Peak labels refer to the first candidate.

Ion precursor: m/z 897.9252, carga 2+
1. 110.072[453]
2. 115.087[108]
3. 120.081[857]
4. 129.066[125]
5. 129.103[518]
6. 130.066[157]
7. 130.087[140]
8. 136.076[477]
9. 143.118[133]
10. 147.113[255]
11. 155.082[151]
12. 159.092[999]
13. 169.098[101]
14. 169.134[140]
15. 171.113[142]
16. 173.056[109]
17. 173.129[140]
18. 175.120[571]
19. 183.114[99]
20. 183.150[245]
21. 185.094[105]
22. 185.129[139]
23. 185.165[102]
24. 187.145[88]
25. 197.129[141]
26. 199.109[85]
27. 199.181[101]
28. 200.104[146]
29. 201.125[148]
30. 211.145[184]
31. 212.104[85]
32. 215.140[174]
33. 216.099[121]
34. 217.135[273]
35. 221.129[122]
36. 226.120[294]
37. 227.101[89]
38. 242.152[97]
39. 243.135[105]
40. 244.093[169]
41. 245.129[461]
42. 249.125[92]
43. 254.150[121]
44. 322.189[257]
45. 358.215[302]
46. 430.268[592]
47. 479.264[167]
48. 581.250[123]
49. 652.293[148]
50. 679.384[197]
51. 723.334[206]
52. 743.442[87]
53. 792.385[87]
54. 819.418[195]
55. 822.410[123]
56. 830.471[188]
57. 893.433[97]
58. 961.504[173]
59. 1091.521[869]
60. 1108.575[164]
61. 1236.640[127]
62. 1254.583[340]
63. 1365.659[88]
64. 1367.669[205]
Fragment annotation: 147.113 is y1; 430.268 is y4; 743.442 is y7; 830.471 is y8; 961.504 is y9; 1108.575 is y10; 1236.640 is y11; 1365.659 is y12; 173.056 is b2; 244.093 is b3; 129.103 is y1-H2O; 130.087 is y1-NH3; 216.099 is a3; 120.081 is Imm-F; 159.092 is Imm-W
Proposed peptide: DGAWEQFMSALEPSVK
Assignment confidence: secure
Chemical formula: C80H119N19O26S | Monoisotopic mass: 1793.8294 Da | Precursor error: +3.6 ppm | Explained intensity: 33% | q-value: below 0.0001 | Neutral mass: 1793.836 Da | Residues the ladder does not order: D1-G2, A10-E12, P13-V15

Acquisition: Cleaved with trypsin. Fragmentation used: HCD.